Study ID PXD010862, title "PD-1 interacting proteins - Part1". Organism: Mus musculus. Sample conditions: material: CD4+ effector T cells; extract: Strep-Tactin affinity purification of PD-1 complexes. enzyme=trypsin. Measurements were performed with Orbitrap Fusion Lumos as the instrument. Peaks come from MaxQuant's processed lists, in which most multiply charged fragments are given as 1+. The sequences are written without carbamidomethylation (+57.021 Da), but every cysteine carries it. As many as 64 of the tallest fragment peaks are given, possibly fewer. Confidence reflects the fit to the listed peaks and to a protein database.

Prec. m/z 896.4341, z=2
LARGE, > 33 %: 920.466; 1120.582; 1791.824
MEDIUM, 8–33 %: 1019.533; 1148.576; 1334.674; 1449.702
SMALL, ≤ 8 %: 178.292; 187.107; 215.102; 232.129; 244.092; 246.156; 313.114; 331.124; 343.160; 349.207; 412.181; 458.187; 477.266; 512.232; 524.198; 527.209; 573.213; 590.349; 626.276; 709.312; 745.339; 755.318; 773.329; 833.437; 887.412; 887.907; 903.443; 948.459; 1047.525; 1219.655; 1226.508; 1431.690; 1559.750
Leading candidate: DVQDS(fo)VTVSNEIQTTK
Chance of being right: 55%
Other candidates: DVQDSVT(fo)VSNEIQTTK (35%)
The site of the modification is ambiguous.
Source protein: F-actin-capping protein subunit alpha (Capza1, Q3UJV2); Location: 211-226; Taxon: Mus musculus; Measured neutral mass: 1790.854 Da
Labelled peaks, assuming the first:
187.107  a(2)+
215.102  b(2)+
244.092  internal-QD
313.114  internal-SNE-H2O
331.124  internal-SNE
343.160  b(3)+
349.207  y(3)+
458.187  b(4)+
477.266  y(4)+
573.213  b(5)+
590.349  y(5)+
745.339  a(7)+
755.318  b(7)-H2O+
773.329  b(7)+
833.437  y(7)+
903.443  y(8)-NH3+
920.466  y(8)+
1019.533  y(9)+
1120.582  y(10)+
1219.655  y(11)+
1334.674  y(12)+
1431.690  y(13)-H2O+
1449.702  y(13)+
1559.750  y(14)-H2O+